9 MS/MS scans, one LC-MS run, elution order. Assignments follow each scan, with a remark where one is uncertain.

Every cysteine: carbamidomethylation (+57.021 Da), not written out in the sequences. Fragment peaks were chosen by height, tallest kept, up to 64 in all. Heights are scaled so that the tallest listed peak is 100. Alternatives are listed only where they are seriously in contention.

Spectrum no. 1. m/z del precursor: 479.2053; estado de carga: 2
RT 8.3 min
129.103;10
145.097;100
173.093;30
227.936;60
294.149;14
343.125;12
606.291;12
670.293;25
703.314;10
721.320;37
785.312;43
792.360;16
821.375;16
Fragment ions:
294.15,y2 +M[Oxidation]K
670.29,y6
785.31,y7 +D
173.09,b2 +TA
129.10,y1-H2O
606.29,y6-CH4SO
721.32,y7-CH4SO
792.36,y8-CH4SO
145.10,a2
Proposed peptides:
* TADGSTMM[Oxidation]K (medium)
* TADGSTM[Oxidation]MK (very low)

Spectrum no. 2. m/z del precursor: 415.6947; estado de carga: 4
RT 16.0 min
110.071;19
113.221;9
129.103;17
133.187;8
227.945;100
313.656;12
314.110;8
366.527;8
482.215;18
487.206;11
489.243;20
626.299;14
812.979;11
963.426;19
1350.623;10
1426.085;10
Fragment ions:
489.24,y4
626.30,y5 +H
313.66,y5^2
963.43,y8 +SSY
482.22,y8^2
487.21,b4
110.07,H immonium
Proposed peptides:
* M[Oxidation]THTLPSSYHNEAR (fairly high)
Formula: C69H106N22O24S
Calculated mass: 1658.7471 Da

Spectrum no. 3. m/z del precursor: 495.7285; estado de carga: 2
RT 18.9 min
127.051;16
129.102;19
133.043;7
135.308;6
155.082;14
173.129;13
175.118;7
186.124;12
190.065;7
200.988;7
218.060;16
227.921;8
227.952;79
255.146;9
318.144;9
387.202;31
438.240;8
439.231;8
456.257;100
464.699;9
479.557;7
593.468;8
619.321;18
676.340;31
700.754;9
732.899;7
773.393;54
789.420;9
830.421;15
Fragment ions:
175.12,y1 +R
456.26,y4 +PSP
619.32,y5 +Y
676.34,y6 +G
773.39,y7 +P
387.20,y7^2
830.42,y8 +G
218.06,b2 +CG
255.15,y2-NH3
438.24,y4-H2O
439.23,y4-NH3
133.04,a1
190.07,a2
155.08,internal GP
318.14,internal PGY
Proposed peptides:
* CGPGYPSPR (high)
Formula: C42H63N13O13S
Calculated mass: 989.4389 Da

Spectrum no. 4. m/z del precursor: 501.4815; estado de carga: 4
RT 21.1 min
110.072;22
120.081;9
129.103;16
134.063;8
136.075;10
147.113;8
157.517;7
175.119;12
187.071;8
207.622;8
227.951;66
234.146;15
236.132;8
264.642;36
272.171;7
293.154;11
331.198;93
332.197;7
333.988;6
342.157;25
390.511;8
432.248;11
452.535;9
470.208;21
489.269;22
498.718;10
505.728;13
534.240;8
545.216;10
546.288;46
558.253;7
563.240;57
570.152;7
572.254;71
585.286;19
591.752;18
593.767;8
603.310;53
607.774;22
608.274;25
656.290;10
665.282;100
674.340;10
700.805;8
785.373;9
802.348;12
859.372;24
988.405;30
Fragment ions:
147.11,y1 +K
234.15,y2 +S
331.20,y3 +P
432.25,y4 +T
489.27,y5 +G
546.29,y6 +G
603.31,y7 +G
674.34,y8 +A
342.16,b3 +FGH
785.37,b7
572.25,b10^2 +WGD
607.77,b11^2 +A
665.28,b12^2 +D
700.81,b13^2 +A
129.10,y1-H2O
207.62,y4-H2O^2
236.13,y5-H2O^2
264.64,y6-H2O^2
293.15,y7-H2O^2
505.73,b9-H2O^2
563.24,b10-H2O^2
656.29,b12-H2O^2
187.07,internal EG
110.07,H immonium
120.08,F immonium
608.27,b11^2 iso1
Proposed peptides:
* FGHEGRTWGDADAGGGTPSK (high)
Formula: C85H123N27O30
Calculated mass: 2001.8929 Da
Source protein: cAMP-dependent protein kinase type II-beta regulatory subunit (PRKAR2B, G5C2D5)
Protein's organism: Heterocephalus glaber

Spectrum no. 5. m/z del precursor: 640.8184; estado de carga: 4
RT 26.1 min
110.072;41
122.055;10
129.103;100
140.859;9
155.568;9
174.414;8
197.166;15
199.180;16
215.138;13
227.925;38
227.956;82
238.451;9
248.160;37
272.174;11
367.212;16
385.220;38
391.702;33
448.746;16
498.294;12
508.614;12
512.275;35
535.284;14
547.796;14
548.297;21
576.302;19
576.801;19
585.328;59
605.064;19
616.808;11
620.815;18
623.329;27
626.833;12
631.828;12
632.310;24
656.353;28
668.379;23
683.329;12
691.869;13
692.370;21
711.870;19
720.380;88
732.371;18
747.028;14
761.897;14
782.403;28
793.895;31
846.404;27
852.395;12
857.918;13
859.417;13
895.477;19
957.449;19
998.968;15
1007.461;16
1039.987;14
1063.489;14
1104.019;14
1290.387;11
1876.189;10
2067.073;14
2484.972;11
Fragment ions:
248.16,y2 +TK
385.22,y3 +H
498.29,y4 +I
585.33,y5 +S
732.37,y6 +M[Oxidation]
846.40,y7 +N
535.28,b9^2
656.35,b11^2 +LE
691.87,b12^2 +A
720.38,b13^2 +G
793.90,b14^2 +M[Oxidation]
857.92,b15^2 +Q
129.10,y1-H2O
367.21,y3-H2O
957.45,y8-NH3
782.40,b7-NH3
391.70,b7-NH3^2
711.87,b13-NH3^2
110.07,H immonium
692.37,b12^2 iso1
Proposed peptides:
* KLLEGEENRLEAGM[Oxidation]QNM[Oxidation]SIHTK (high)
Formula: C105H178N32O38S2
Calculated mass: 2559.2421 Da
Source protein: Keratin, type II cytoskeletal 8 (Krt8, G5BJ39)
Protein's organism: Heterocephalus glaber

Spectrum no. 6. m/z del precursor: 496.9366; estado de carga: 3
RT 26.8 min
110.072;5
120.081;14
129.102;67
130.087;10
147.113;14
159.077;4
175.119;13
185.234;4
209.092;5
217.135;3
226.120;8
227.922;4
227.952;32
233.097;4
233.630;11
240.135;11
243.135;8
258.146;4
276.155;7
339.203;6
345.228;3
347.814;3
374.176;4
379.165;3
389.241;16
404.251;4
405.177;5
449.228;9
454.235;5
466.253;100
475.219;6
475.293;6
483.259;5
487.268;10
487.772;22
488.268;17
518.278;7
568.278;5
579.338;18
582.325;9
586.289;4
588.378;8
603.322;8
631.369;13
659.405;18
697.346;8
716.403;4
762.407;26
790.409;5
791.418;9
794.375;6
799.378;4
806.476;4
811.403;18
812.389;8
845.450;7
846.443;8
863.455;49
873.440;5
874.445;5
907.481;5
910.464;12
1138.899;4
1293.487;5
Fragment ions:
175.12,y1 +R
466.25,y4 +PGH
233.63,y4^2
579.34,y5 +L
907.48,y8 +DNV
483.26,b5
582.33,b6 +V
697.35,b7 +D
811.40,b8 +N
910.46,b9 +V
449.23,y4-NH3
226.12,b2-H2O
794.38,b8-NH3
240.14,internal PAA
339.20,internal PAAV
110.07,H immonium
Proposed peptides:
* DKPAAVDNVLPGHR (high)
Formula: C64H105N21O20
Calculated mass: 1487.7845 Da
Source protein: 6-phosphofructo-2-kinase/fructose-2,6-bisphosphatase 2 (Pfkfb2, A0AAX6PWV1)
Protein's organism: Heterocephalus glaber
Likely also present: KTMLELEK (2+), giving y1 147.11, y2 276.16, y3 389.24, b5 603.32, y5 631.37, b6 716.40, y6 762.41, b7 845.45, y7 863.46

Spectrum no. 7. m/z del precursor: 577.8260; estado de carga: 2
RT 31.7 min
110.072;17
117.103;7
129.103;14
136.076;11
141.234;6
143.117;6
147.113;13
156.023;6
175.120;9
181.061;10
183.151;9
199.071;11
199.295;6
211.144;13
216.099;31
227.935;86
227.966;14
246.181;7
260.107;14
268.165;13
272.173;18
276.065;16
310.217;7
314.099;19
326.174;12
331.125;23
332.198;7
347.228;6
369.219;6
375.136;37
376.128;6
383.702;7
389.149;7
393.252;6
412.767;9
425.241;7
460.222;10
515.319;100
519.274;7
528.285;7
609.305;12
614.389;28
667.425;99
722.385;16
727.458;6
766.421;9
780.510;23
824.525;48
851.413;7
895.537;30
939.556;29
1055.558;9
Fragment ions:
147.11,y1 +K
347.23,y3 +VT
515.32,y5 +PA
614.39,y6 +V
824.53,y8 +PI
412.77,y8^2
939.56,y9 +D
216.10,b2 +SQ
331.13,b3 +D
129.10,y1-H2O
199.07,b2-NH3
314.10,b3-NH3
268.17,internal VPA
326.17,internal DPI
425.24,internal DPIV
Proposed peptides:
* SQDPIVPAVTK (high)
Formula: C51H87N13O17
Calculated mass: 1153.6343 Da

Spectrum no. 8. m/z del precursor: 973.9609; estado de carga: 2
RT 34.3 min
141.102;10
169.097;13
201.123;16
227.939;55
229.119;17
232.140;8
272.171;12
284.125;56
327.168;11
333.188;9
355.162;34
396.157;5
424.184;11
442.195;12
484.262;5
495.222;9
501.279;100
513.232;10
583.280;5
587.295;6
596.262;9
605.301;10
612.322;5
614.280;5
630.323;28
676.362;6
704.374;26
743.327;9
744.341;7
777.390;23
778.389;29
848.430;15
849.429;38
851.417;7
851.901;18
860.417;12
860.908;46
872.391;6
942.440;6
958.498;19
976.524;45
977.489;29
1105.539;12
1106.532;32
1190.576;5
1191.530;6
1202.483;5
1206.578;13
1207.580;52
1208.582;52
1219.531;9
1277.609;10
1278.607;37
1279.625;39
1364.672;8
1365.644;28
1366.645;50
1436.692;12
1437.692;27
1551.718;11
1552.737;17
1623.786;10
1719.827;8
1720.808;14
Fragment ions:
232.14,y2 +GR
333.19,y3 +T
501.28,y5 +PA
630.32,y6 +E
777.39,y7 +F
848.43,y8 +A
1105.54,y10 +EQ
1206.58,y11 +T
1277.61,y12 +A
229.12,b2 +VE
583.28,b6
201.12,a2
284.13,internal PAD
327.17,internal PATG
355.16,internal PADA
442.20,internal PADAS
513.23,internal PADASA
Proposed peptides:
* VEPADASATEQAFEPATGR (high)
Formula: C82H127N23O32
Calculated mass: 1945.9017 Da
Source protein: 4-trimethylaminobutyraldehyde dehydrogenase (ALDH9A1, G5AQ32)
Protein's organism: Heterocephalus glaber

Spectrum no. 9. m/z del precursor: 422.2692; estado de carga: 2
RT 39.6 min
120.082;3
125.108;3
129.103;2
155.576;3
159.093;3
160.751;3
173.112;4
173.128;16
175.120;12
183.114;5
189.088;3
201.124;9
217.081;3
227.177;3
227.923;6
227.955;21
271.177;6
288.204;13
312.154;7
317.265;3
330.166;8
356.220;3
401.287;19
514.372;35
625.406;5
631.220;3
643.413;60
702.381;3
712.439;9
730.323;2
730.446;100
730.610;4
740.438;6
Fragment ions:
175.12,y1 +R
288.20,y2 +L
401.29,y3 +L
514.37,y4 +L
643.41,y5 +E
730.45,y6 +S
201.12,b2 +LS
330.17,b3 +E
271.18,y2-NH3
625.41,y5-H2O
712.44,y6-H2O
183.11,b2-H2O
312.15,b3-H2O
173.13,a2
189.09,internal SE-CO
217.08,internal SE
227.18,internal LL
356.22,internal ELL
Proposed peptides:
* LSELLLR (high)
Formula: C38H70N10O11
Calculated mass: 842.5226 Da

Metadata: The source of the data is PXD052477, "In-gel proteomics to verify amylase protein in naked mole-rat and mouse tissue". Organisms in this study: Mus musculus and Heterocephalus glaber. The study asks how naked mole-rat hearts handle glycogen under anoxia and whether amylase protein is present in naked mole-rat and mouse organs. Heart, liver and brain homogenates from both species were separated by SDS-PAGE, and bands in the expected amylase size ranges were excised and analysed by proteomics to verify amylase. The sample: extract: in-gel tryptic digest. Proteins were digested with trypsin. Note that the data were acquired on Orbitrap Exploris 480 with HCD fragmentation.